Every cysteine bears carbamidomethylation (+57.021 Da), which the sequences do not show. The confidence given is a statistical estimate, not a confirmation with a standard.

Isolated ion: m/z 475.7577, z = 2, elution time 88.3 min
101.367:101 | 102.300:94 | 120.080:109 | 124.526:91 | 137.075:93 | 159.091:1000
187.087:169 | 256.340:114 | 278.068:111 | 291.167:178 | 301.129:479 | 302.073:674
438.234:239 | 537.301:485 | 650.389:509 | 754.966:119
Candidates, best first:
#1 GGWLVFSGK (0.99)
Mods: none; Formula: C46H67N11O11; Theoretical neutral mass: 949.5022 Da; Backbone bonds with an ion: 4 of 8; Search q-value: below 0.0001; From protein: L-lactate dehydrogenase (BSQ49_01840, A0A3Q8CS72); Taxon: Liquorilactobacillus hordei; Order not fixed by the main ion series: G1-W3, S7-K9
Fragment ions:
m/z 291.167: y3
m/z 438.234: y4
m/z 537.301: y5
m/z 650.389: y6
m/z 301.129: b3
m/z 120.080: imm. F
m/z 159.091: imm. W

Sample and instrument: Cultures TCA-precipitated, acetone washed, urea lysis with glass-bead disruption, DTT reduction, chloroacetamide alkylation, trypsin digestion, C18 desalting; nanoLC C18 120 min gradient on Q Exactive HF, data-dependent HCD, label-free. The digestion used trypsin. Instrument: Q Exactive HF, HCD.